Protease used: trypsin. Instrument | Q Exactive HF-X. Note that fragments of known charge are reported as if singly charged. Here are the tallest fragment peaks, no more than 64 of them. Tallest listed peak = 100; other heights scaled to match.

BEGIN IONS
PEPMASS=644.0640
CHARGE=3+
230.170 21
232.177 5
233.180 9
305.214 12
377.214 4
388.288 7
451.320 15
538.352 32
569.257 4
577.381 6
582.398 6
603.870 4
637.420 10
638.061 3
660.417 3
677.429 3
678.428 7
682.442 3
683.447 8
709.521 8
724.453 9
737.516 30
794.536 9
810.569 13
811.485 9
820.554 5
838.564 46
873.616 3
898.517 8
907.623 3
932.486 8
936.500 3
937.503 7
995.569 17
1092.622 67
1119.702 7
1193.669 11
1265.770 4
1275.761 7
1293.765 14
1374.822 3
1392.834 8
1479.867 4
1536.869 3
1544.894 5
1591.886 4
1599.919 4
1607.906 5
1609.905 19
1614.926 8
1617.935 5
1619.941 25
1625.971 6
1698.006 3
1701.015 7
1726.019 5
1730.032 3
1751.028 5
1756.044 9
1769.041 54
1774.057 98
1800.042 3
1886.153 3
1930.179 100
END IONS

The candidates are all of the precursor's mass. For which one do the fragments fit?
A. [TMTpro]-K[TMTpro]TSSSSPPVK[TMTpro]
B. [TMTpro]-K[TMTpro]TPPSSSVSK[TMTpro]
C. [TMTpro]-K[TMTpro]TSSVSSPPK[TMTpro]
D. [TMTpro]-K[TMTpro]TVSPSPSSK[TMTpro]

Selected: B, [TMTpro]-K[TMTpro]TPPSSSVSK[TMTpro]. Matches among the b and y ions: 6 for A, 16 for B, 6 for C and 8 for D.

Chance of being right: 99%
Fragment annotation: 451.320 y1 +K[TMTpro], 538.352 y2 +S, 637.420 y3 +V, 724.453 y4 +S, 811.485 y5 +S, 898.517 y6 +S, 995.569 y7 +P, 1092.622 y8 +P, 1193.669 y9 +T, 737.516 b1 +[TMTpro]-K[TMTpro], 838.564 b2 +T, 1119.702 b5 +PPS, 603.870 b6^2+ +S, 1293.765 b7 +S, 1392.834 b8 +V, 1479.867 b9 +S, 820.554 b2-H2O, 1275.761 b7-H2O, 1374.822 b8-H2O, 709.521 a1, 810.569 a2, 907.623 a3, 1265.770 a7, 638.061 precursor-H2O^3+, 1930.179 precursor, 305.214 cleaved tag